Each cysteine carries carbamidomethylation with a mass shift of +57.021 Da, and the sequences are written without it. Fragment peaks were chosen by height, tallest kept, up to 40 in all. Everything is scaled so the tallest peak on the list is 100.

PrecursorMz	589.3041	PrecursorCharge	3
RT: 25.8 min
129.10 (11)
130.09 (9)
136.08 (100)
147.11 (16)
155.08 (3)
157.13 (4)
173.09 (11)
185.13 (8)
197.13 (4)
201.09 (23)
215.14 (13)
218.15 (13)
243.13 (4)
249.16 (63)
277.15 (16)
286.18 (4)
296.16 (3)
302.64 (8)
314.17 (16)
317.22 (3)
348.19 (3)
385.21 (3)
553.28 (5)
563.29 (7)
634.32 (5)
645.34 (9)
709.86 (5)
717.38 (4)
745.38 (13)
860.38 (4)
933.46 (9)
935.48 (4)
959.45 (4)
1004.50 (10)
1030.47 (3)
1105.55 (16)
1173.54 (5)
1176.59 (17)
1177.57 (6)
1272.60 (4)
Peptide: YLAEIATASERDEVAK (99%)
Modified residues: none; Mass error: +0.6 ppm; Bonds covered: 11 of 15; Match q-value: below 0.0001; Measured neutral mass: 1764.890 Da
Matched peaks:
y1-H2O: 129.10
y1-NH3: 130.09
Imm-Y: 136.08
y1: 147.11
internal AT-H2O: 155.08
internal LA-CO: 157.13
internal AT: 173.09
internal LA: 185.13
internal AE: 201.09
internal EI-CO: 215.14
y2: 218.15
internal EI: 243.13
a2: 249.16
b2: 277.15
internal IAT: 286.18
internal LAE-H2O: 296.16
internal LAE: 314.17
y3: 317.22
b3: 348.19
internal AEIA: 385.21
y10^2: 553.28
y12^2: 645.34
y13^2: 709.86
y6: 717.38
y14^2: 745.38
y8: 933.46
y9: 1004.50
y10: 1105.55
y11: 1176.59

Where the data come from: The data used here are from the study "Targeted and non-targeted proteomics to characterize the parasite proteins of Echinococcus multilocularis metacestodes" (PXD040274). Sampled organism(s): Echinococcus multilocularis. The sample: material: metacestode vesicle tissue; method: nanoLC C18, Q Exactive, data-dependent label-free. The enzyme used for digestion was trypsin. Fragmentation method: HCD.